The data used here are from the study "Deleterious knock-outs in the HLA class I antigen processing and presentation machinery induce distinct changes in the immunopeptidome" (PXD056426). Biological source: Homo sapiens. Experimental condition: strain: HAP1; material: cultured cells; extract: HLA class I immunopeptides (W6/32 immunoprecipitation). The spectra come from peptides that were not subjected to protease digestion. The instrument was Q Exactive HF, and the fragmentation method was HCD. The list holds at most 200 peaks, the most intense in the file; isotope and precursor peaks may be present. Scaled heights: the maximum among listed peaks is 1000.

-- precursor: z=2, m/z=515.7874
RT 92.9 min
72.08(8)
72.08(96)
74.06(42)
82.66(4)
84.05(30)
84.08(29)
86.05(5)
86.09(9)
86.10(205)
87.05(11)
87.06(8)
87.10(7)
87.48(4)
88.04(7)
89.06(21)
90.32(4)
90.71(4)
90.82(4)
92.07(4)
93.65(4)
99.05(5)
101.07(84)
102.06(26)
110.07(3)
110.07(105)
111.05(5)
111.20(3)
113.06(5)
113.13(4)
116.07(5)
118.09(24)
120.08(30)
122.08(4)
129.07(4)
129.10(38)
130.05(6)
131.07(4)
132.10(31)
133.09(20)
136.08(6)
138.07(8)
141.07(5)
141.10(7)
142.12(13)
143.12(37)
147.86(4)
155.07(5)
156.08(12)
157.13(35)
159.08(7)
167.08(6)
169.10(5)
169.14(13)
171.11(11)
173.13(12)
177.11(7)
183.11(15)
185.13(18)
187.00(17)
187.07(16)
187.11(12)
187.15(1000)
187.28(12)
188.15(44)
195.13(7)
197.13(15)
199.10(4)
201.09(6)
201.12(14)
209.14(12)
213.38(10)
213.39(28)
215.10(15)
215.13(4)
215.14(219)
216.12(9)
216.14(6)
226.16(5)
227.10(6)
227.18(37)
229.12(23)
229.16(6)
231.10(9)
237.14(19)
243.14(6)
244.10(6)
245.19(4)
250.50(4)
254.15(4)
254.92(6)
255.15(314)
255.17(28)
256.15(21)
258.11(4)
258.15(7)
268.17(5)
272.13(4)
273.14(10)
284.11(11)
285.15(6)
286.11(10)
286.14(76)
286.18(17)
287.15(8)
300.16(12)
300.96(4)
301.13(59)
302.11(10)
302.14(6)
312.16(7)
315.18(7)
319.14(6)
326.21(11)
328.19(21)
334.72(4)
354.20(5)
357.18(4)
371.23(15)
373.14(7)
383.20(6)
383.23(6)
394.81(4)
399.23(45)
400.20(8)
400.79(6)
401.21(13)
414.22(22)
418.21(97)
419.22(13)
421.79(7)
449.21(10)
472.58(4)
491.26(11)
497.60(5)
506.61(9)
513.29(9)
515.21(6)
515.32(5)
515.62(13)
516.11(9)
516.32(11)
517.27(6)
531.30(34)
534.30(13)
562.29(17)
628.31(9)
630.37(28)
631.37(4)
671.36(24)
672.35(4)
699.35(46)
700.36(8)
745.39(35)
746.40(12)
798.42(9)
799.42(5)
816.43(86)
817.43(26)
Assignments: 118.09 y1 +V, 255.15 y2 +H, 418.21 y3 +Y, 531.30 y4 +L, 630.37 y5 +V, 745.39 y6 +D, 816.43 y7 +A, 215.14 b2 +TL, 286.18 b3 +A, 401.21 b4 +D, 237.14 y2-H2O, 400.20 y3-H2O, 513.29 y4-H2O, 798.42 y7-H2O, 197.13 b2-H2O, 268.17 b3-H2O, 383.20 b4-H2O, 74.06 a1, 187.15 a2, 157.13 internal LA-CO, 159.08 internal AD-CO, 185.13 internal LA, 187.07 internal AD, 187.11 internal DV-CO, 215.10 internal DV, 273.14 internal YH-CO, 286.14 internal ADV, 300.16 internal LAD, 301.13 internal YH, 328.19 internal DVL, 399.23 internal LADV, 414.22 internal LYH, 491.26 internal DVLY, 72.08 immonium V, 86.10 immonium L/I, 88.04 immonium D, 110.07 immonium H, 136.08 immonium Y, 87.10 immonium L/I M+1, 188.15 a2 M+1, 216.14 b2 M+1, 256.15 y2 M+1, 287.15 internal ADV M+1, 302.14 internal YH M+1, 419.22 y3 M+1, 631.37 y5 M+1, 746.40 y6 M+1, 799.42 y7-H2O M+1, 817.43 y7 M+1
Call: TLADVLYHV (99%)
Mass error: +10.4 ppm | Share of listed intensity explained: 71% | Cleavages seen: 7 of 8 | From protein: Set1/Ash2 histone methyltransferase complex subunit ASH2 (ASH2L, Q9UBL3) | Residues: 606-614 | Protein's organism: Homo sapiens | Observed mass: 1029.560 Da | Order not shown by the fragments: T1-L2